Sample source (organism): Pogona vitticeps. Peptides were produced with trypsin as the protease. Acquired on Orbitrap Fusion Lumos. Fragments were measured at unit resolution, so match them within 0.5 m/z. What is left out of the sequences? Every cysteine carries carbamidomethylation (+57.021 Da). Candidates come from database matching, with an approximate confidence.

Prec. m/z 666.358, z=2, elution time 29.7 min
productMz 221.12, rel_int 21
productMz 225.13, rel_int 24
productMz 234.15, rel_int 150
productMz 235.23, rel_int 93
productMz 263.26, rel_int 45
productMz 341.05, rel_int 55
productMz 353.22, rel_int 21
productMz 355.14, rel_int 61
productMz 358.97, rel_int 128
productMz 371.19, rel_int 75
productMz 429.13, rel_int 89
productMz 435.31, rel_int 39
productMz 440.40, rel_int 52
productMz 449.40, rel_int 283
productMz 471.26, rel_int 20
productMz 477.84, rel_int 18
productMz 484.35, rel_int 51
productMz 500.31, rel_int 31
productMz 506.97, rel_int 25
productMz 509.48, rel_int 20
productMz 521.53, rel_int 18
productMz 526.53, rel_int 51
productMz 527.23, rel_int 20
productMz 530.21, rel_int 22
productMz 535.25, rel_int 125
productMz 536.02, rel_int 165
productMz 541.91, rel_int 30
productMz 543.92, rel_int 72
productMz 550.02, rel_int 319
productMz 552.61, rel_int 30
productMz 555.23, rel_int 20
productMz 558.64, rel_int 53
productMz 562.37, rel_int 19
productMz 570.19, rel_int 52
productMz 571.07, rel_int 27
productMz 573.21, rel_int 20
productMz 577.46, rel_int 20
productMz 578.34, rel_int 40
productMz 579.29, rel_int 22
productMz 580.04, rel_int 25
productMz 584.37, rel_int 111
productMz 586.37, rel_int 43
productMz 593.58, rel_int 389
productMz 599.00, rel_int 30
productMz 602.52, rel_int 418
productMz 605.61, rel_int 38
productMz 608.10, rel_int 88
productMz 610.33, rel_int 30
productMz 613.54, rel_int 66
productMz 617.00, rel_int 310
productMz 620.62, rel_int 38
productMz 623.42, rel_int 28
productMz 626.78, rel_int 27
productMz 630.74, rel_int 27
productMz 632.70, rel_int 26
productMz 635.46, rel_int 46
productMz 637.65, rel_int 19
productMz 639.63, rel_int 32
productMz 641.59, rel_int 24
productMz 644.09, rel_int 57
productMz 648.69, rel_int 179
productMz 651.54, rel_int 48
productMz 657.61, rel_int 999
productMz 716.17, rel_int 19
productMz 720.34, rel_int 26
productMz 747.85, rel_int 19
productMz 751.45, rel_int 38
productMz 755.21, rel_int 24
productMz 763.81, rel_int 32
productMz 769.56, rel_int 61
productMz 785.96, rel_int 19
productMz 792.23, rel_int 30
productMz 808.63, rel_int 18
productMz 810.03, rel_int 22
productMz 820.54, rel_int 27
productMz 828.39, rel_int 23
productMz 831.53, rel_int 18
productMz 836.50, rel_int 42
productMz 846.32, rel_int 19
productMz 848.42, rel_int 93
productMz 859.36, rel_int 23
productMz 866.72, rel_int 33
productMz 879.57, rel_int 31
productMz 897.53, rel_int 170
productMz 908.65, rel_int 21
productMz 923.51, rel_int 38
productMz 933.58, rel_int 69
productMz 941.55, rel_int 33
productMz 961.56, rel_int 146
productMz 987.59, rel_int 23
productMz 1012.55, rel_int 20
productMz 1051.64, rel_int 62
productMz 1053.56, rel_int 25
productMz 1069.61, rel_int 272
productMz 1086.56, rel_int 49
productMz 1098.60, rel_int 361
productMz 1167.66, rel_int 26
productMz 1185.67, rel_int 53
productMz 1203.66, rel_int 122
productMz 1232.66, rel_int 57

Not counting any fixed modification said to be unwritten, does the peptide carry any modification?
Modifications to report: none.

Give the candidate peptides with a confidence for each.
VYGDKRELHSK, 99%

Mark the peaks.
234.15 → y2 +SK
371.19 → y3 +H
484.35 → y4 +L
897.53 → y7 +KRE
449.40 → y7^2
1012.55 → y8 +D
1069.61 → y9 +G
1232.66 → y10 +Y
617.00 → y10^2
263.26 → b2 +VY
435.31 → b4 +GD
848.42 → b7 +KRE
961.56 → b8 +L
1098.60 → b9 +H
550.02 → b9^2
1185.67 → b10 +S
593.58 → b10^2
353.22 → y3-H2O
751.45 → y6-H2O
879.57 → y7-H2O
1051.64 → y9-H2O
608.10 → y10-H2O^2
1167.66 → b10-H2O
584.37 → b10-H2O^2
933.58 → a8
535.25 → y9^2 or a5
657.61 → parent-H2O^2

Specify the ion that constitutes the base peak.
m/z 657.61, ion parent-H2O^2, the whole peptide after loss of water.

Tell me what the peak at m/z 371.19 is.
m/z: 371.19 | Ion: y3 | Description: the last 3 residues (HSK), charge 1+

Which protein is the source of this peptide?
Microtubule-associated protein (MAP2, A0A6J0SJ26), residues 728 to 738.